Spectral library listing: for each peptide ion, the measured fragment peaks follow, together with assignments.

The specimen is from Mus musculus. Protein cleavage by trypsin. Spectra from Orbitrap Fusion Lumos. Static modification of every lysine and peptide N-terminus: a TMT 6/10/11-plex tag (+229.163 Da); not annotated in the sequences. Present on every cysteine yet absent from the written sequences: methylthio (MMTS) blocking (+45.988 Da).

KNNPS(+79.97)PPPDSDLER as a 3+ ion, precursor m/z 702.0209
{167.081, 5}
{175.119, 16} y1
{195.076, 3}
{230.170, 18} tag ion
{294.217, 3} b1++
{316.208, 7}
{351.239, 6} b2++
{376.275, 4}
{391.193, 7}
{394.263, 17}
{399.747, 3} b3-NH3++
{407.192, 4} y7-H2O++
{408.260, 39} b3++
{417.245, 22} y3
{456.787, 4} b4++
{464.722, 9} y8++
{482.785, 4}
{486.305, 4}
{491.297, 72} b5-H3PO4++
{500.303, 21}
{512.198, 3} int PPDSD
{513.248, 7} y9++
{525.827, 12}
{539.824, 8} b6-H3PO4++
{587.427, 3} b1
{609.250, 3} int PPPDSD
{619.304, 24} y5
{653.417, 18}
{654.056, 5}
{663.689, 10}
{664.021, 15}
{669.361, 24} precursor-H3PO4+++
{669.695, 100}
{675.365, 7}
{675.699, 39}
{679.393, 2}
{686.716, 3}
{693.392, 12}
{694.891, 7}
{696.355, 2}
{786.913, 2}
{787.518, 2} a3
{795.419, 6} b11-H3PO4++
{795.920, 12}
{815.513, 14} b3
{824.461, 3}
{826.468, 3}
{831.383, 13} y7
{916.974, 4}
{924.975, 6}
{925.476, 12}
{928.436, 19} y8
{933.979, 3}
{935.483, 2}
{981.587, 9} b5-H3PO4
{995.589, 3}
{999.597, 3}
{1007.476, 3} y9-H2O
{1008.475, 4}
{1025.488, 43} y9
{1105.497, 3}
{1122.504, 3}
{1191.562, 5} y11-H3PO4
{1192.563, 6} y11-H3PO4 13C
Est. probability: 99%